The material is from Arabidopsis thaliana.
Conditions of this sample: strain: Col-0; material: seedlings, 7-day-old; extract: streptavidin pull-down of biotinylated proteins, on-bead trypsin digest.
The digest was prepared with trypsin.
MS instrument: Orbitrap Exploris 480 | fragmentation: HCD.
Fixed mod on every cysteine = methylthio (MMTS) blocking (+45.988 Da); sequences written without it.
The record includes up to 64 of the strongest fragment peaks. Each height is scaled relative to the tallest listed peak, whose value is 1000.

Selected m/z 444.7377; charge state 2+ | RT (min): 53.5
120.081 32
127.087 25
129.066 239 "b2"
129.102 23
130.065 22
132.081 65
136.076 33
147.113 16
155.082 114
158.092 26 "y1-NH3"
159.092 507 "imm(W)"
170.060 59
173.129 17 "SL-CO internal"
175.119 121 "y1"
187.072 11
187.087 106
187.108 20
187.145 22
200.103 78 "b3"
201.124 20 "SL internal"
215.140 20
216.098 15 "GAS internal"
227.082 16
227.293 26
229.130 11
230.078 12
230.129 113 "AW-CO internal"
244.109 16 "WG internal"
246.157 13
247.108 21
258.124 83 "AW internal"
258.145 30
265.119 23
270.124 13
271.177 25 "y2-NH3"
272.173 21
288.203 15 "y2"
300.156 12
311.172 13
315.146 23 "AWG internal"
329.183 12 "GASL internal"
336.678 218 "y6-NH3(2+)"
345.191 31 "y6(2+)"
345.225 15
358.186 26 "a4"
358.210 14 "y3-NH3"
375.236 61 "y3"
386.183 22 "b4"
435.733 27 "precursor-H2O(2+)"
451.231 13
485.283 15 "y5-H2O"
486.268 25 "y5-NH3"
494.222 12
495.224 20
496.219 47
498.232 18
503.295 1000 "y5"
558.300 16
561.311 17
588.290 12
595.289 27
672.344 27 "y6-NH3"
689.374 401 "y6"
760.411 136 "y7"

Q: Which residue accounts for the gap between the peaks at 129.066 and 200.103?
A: A difference of 71.037 is observed; it matches alanine (A), residue mass 71.037.

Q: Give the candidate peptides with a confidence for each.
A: GAAWGASLR
Match confidence: confident, 99%

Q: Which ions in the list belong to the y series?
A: y1, y2, y3, y5, y6 and y7.